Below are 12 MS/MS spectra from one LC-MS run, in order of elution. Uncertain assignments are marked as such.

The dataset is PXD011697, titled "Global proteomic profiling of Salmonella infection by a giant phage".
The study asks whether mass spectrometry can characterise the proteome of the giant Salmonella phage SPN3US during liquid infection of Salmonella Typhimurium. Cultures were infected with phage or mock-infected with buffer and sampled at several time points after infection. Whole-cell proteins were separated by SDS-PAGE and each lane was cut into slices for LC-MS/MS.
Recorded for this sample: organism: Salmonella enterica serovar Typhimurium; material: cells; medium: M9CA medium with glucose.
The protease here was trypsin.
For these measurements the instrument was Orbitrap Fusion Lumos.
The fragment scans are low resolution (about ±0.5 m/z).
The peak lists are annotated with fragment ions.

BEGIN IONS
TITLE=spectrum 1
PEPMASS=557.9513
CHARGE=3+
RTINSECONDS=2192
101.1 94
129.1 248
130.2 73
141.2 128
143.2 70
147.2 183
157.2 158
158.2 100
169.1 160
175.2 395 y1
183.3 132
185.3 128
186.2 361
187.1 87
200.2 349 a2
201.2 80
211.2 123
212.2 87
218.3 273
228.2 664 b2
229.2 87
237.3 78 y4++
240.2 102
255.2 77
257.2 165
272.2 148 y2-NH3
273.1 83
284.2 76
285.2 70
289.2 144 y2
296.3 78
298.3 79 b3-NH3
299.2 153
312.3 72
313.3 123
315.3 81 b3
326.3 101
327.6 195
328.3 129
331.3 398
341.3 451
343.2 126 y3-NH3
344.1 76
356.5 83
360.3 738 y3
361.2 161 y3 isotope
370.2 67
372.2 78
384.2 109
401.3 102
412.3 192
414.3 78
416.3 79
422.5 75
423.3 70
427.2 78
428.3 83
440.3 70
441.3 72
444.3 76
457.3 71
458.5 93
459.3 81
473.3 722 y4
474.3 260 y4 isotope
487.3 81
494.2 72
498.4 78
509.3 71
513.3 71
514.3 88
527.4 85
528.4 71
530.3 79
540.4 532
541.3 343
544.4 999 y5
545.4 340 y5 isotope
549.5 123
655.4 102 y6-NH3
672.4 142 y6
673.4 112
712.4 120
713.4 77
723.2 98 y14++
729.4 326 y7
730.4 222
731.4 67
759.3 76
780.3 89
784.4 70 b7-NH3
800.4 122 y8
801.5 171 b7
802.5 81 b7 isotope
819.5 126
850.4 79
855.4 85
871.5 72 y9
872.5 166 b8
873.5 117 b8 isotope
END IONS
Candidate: INSAK[Carbamidomethyl]DDAAGQAIANR
Match probability: 0.65
Next best: none
Precursor neutral mass: 1670.832 Da

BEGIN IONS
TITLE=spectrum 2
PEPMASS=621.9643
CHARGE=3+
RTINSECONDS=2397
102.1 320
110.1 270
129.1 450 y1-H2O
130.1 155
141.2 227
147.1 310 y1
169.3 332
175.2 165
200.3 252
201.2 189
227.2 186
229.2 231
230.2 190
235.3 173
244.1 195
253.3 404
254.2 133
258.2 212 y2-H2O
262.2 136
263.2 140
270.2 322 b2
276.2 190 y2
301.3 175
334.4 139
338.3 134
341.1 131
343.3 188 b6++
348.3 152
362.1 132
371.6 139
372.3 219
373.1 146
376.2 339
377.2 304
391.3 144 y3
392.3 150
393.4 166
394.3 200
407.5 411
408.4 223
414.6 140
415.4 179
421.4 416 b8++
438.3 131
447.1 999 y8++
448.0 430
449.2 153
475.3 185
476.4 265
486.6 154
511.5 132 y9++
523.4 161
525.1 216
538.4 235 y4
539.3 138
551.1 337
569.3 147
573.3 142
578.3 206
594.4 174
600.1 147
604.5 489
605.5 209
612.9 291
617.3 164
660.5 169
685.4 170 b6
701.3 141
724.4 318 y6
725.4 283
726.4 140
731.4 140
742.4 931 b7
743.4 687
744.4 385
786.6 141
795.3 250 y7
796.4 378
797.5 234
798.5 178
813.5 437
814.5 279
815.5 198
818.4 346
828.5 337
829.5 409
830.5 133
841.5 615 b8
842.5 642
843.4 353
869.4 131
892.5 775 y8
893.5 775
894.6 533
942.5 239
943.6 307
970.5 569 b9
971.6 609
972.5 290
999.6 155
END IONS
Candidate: LRPC[Carbamidomethyl]TGGVEPASVM[Oxidation]DEK via the M+2 peak
Match probability: 0.99
Next best: none
Calculated monoisotopic mass: 1860.8710 Da
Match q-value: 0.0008
Precursor neutral mass: 1862.871 Da (M+2 peak)
Residues the ladder does not order: L1-R2, P3-G6, S12-V13

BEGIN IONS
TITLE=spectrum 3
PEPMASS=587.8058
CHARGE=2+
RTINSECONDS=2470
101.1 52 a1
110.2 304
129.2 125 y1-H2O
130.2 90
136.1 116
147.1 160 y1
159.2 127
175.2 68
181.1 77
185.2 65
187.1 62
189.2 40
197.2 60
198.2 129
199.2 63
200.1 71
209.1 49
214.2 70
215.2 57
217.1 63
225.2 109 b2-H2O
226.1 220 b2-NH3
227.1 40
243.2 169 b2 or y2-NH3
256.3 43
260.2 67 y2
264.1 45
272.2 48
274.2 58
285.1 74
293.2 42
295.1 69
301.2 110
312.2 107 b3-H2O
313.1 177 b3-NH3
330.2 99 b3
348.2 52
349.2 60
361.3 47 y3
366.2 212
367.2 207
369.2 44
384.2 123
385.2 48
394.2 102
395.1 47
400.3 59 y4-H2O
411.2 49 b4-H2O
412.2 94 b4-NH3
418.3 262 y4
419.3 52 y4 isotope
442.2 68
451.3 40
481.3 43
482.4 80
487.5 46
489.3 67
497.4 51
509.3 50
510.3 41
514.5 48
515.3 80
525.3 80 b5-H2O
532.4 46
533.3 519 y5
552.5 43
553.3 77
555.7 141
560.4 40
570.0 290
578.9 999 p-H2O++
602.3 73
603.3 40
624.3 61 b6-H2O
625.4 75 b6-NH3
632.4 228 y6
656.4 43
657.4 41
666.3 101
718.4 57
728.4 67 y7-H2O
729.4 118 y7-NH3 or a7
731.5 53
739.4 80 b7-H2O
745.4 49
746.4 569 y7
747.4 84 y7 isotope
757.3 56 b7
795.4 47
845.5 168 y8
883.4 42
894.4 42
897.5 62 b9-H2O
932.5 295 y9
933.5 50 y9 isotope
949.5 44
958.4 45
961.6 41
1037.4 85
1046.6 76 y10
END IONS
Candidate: QNSVNVN[Deamidated]GTLK
Match probability: 0.99
Next best: none
Calculated monoisotopic mass: 1173.5990 Da
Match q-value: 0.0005
Precursor neutral mass: 1173.597 Da
Residues the ladder does not order: none

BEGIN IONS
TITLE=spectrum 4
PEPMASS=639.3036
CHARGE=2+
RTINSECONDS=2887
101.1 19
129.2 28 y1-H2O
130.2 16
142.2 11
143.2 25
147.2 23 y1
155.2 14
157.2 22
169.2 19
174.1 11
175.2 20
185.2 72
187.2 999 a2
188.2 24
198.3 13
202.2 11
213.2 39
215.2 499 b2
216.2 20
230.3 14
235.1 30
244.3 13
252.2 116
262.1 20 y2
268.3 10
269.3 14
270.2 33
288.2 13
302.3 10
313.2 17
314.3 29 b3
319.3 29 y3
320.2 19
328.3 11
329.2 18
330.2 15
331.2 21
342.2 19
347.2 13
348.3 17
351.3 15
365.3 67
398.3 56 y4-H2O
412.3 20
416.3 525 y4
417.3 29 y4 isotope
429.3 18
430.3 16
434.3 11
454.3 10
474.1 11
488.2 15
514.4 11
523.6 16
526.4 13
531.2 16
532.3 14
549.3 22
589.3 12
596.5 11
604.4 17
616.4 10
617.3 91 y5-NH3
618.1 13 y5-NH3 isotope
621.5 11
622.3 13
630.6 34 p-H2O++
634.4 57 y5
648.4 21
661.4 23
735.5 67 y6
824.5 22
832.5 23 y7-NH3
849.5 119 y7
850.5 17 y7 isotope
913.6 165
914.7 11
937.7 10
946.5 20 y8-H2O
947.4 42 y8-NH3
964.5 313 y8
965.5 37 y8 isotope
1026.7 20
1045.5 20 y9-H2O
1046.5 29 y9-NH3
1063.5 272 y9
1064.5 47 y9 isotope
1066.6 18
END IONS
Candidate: TLVDNTW[Dioxidation]PGDK
Match probability: 0.90
Next best: none
Calculated monoisotopic mass: 1276.5935 Da
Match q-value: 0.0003
Precursor neutral mass: 1276.593 Da
Residues the ladder does not order: T1-L2

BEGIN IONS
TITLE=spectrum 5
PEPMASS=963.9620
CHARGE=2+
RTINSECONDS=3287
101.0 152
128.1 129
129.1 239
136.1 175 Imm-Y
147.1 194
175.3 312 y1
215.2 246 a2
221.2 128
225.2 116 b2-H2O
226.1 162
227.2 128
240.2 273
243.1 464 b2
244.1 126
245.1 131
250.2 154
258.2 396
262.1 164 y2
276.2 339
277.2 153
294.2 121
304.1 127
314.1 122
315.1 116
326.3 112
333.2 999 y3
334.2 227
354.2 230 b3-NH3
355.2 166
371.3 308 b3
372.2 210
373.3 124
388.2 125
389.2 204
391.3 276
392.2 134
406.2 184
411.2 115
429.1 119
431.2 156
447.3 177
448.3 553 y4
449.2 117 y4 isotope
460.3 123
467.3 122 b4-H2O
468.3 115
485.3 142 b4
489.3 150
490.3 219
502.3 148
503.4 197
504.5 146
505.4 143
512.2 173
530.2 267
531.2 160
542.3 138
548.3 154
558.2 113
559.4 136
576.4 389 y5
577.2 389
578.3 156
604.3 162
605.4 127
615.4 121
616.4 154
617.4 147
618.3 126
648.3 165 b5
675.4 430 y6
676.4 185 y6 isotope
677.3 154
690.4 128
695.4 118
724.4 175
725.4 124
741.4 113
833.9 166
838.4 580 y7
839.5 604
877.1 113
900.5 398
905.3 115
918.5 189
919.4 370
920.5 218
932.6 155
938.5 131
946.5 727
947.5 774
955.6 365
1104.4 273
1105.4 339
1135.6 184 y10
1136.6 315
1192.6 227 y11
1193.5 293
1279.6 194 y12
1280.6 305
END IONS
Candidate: IEQNYSGPTVYVQN[Deamidated]ASR
Match probability: 0.90
Next best: IEQNYSGPTVYVQ[Deamidated]NASR (prob. 0.10)
Localization is not certain.
Calculated monoisotopic mass: 1925.9119 Da
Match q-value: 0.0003
Precursor neutral mass: 1925.909 Da
Residues the ladder does not order: I1-E2, P8-V10

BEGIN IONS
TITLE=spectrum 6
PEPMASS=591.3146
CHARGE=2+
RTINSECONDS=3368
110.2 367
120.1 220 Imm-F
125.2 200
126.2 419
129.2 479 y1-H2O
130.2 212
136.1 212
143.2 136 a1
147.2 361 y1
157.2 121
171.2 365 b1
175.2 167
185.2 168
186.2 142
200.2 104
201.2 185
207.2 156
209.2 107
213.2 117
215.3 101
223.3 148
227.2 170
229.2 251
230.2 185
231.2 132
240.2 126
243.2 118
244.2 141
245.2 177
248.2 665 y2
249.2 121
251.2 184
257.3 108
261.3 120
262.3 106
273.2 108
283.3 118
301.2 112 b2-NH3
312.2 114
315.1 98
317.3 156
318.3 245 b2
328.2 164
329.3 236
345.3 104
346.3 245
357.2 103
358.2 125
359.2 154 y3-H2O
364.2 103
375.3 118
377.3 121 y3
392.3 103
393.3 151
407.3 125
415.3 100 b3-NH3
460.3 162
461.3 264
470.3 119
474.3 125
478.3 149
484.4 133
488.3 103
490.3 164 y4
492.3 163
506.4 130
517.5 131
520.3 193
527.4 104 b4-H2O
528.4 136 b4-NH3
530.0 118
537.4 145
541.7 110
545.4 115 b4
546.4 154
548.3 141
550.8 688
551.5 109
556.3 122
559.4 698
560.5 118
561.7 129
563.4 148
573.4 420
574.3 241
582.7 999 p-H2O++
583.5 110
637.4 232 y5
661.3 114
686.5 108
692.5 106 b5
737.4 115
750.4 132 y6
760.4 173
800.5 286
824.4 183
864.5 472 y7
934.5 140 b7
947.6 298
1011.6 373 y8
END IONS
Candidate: [Acetyl]-KFNLM[Oxidation]LETK
Match probability: 0.90
Next best: none
Calculated monoisotopic mass: 1180.6162 Da
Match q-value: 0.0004
Precursor neutral mass: 1180.615 Da
Residues the ladder does not order: none

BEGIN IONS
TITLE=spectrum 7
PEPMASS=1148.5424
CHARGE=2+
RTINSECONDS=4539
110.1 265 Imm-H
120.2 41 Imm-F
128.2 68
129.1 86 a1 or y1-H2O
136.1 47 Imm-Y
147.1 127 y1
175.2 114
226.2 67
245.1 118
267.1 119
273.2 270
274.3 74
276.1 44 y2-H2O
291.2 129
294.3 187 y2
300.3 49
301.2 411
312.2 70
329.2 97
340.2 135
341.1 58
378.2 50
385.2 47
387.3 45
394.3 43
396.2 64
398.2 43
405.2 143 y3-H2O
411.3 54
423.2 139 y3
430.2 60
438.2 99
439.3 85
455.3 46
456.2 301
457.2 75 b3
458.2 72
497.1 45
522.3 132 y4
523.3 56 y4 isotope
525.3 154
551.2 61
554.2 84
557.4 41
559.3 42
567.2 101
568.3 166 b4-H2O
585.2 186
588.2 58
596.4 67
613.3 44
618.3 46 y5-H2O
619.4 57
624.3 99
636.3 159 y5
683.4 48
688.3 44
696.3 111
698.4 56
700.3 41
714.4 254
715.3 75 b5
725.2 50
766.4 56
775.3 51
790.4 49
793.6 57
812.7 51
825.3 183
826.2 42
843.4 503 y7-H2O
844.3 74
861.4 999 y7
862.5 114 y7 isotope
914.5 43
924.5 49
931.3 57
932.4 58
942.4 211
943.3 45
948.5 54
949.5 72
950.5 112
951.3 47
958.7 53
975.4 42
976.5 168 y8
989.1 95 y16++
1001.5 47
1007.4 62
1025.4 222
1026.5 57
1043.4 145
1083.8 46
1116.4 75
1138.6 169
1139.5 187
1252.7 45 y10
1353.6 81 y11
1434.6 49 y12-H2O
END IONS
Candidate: [Carbamyl]-LYHEEEVTLYDPQNVEFK
Match probability: 0.80
Next best: none
Precursor neutral mass: 2295.070 Da

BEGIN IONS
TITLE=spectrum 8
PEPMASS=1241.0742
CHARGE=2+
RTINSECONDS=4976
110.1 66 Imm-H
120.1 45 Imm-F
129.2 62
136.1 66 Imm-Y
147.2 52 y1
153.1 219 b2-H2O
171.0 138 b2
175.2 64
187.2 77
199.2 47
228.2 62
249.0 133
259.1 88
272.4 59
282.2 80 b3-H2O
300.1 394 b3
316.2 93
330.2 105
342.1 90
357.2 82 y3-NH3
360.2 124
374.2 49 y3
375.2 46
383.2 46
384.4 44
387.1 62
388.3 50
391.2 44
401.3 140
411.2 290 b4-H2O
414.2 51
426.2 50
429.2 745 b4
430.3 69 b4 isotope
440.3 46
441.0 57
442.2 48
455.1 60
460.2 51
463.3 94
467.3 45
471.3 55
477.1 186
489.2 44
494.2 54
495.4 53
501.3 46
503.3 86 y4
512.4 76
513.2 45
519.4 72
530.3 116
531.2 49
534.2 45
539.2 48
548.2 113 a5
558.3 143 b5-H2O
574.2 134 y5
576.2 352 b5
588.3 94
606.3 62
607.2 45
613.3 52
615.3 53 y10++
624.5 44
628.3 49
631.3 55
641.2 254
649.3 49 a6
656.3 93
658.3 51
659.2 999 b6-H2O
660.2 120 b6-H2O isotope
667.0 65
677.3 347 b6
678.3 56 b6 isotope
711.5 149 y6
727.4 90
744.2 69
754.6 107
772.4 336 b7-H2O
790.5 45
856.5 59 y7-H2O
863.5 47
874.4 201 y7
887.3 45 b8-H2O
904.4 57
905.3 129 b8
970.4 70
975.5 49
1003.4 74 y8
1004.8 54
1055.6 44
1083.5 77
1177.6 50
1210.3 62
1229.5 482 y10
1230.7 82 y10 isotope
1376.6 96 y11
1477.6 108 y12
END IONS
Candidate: [Acetyl]-AGEEFTIDVTFPEEYHAENLK
Match probability: 0.90
Next best: none
Calculated monoisotopic mass: 2480.1384 Da
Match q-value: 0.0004
Precursor neutral mass: 2480.134 Da
Residues the ladder does not order: A1-G2, I7-D8, P12-E13, N19-L20

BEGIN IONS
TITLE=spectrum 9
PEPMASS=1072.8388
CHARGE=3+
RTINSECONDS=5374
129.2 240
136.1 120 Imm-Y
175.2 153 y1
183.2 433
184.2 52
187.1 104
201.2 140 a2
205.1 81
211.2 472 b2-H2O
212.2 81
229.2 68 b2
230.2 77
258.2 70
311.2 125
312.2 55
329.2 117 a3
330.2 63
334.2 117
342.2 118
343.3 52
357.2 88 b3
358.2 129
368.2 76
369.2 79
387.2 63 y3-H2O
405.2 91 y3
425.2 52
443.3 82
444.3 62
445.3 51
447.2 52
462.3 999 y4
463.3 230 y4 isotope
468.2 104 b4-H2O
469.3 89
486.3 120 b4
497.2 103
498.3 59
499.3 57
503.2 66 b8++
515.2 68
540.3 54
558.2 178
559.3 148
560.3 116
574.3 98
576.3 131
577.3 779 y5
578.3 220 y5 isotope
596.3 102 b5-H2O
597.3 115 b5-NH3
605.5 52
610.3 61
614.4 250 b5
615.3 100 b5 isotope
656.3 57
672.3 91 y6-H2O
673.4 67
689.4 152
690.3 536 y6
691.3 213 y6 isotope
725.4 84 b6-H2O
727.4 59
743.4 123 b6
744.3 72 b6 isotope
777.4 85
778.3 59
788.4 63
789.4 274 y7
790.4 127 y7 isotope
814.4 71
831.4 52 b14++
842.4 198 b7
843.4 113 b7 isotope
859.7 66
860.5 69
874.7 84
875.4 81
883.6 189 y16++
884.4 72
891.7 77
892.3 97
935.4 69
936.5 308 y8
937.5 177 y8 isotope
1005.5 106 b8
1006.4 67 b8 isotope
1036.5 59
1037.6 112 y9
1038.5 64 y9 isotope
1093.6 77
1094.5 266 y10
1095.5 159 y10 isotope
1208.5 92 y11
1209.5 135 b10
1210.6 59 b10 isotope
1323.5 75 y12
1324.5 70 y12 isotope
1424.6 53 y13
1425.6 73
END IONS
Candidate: DIKEQEVYM[Oxidation]GEIPLMTDNGTFVIN[Deamidated]GTER
Match probability: 0.98
Next best: none
Calculated monoisotopic mass: 3215.5002 Da
Precursor neutral mass: 3215.495 Da
Residues the ladder does not order: D1-I2, M9-G10, E11-I12, P13-L14, T26-E27

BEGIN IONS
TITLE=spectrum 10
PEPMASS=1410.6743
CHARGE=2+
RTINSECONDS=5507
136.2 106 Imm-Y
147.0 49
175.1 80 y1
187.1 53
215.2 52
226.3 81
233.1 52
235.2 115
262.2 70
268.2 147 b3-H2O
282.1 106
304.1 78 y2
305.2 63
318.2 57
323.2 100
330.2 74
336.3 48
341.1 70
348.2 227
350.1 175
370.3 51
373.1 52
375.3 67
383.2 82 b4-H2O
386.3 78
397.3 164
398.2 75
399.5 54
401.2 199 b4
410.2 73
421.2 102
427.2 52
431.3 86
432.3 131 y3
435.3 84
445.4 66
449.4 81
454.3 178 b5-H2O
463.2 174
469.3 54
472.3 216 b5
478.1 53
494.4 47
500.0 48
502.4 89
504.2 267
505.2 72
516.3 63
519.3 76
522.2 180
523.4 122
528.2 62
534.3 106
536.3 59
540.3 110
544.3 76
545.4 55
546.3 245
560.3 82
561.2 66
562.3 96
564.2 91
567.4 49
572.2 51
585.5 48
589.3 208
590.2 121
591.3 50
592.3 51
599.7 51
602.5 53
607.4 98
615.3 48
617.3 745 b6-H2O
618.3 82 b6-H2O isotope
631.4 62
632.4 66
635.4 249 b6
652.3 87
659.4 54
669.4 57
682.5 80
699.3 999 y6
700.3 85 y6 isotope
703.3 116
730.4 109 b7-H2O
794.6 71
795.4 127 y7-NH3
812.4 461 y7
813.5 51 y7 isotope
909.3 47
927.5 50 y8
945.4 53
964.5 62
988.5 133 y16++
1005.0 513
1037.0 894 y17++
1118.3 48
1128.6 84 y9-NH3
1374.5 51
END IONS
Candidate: ATIDAYIPPQSLEEM[Oxidation]W[Dioxidation]DIPGLQER
Match probability: 0.85
Next best: none
Calculated monoisotopic mass: 2819.3324 Da
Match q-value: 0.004
Precursor neutral mass: 2819.334 Da
Residues the ladder does not order: A1-D4, P9-W16, P19-L21

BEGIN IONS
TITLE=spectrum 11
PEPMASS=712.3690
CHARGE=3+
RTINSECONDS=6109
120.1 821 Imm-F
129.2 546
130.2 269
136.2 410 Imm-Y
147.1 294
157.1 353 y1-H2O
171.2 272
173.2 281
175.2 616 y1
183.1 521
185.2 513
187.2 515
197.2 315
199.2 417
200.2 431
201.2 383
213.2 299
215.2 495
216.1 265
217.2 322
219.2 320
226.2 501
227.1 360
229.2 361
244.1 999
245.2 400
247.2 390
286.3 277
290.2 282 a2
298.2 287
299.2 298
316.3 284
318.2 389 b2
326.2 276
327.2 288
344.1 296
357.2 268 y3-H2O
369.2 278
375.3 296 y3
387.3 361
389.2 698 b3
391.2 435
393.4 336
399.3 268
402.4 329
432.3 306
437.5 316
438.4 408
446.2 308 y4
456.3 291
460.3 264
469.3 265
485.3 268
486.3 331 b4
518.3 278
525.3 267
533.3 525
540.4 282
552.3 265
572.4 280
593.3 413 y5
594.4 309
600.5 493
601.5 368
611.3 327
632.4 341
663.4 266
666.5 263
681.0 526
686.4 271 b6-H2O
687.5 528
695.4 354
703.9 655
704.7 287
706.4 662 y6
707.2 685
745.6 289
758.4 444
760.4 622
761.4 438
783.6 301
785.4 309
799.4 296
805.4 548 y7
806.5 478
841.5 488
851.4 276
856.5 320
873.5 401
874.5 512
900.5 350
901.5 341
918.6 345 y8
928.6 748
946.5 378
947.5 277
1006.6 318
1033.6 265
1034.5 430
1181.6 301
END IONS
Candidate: [Delta:H(2)C(2)]-QYAPMSVAQQSLVLFAAER
Match probability: 0.90
Next best: none
Calculated monoisotopic mass: 2134.0881 Da
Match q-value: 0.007
Precursor neutral mass: 2134.085 Da
Residues the ladder does not order: Q1-Y2, M5-S11, A17-E18

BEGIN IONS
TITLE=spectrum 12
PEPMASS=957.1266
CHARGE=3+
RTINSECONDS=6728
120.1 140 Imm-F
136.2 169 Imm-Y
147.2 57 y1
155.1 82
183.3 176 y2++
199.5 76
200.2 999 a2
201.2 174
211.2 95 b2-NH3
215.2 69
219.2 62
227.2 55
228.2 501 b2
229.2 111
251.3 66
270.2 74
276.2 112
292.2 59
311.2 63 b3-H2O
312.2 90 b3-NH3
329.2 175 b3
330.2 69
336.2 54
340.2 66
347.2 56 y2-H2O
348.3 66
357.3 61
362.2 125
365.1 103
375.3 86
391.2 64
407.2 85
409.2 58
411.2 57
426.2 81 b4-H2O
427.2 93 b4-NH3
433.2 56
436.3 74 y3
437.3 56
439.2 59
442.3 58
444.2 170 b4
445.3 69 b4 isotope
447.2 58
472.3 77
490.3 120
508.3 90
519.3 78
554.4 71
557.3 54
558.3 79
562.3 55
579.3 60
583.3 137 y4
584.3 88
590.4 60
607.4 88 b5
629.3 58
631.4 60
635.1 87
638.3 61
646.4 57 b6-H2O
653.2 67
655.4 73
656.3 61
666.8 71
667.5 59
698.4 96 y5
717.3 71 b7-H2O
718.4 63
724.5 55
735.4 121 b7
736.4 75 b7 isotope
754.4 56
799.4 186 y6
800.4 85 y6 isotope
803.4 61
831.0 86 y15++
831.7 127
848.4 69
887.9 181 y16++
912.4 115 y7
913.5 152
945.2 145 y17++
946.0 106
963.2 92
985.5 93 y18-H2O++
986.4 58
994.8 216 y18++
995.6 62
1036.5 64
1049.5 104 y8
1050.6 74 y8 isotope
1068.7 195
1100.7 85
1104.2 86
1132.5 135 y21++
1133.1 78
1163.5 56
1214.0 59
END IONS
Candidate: NLTDYGAFVDLGGVDGLLHITDM[Oxidation]AW[Dioxidation]K
Match probability: 0.90
Next best: none
Calculated monoisotopic mass: 2868.3640 Da
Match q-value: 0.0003
Precursor neutral mass: 2868.358 Da
Residues the ladder does not order: N1-L2, G6-A7, G12-L18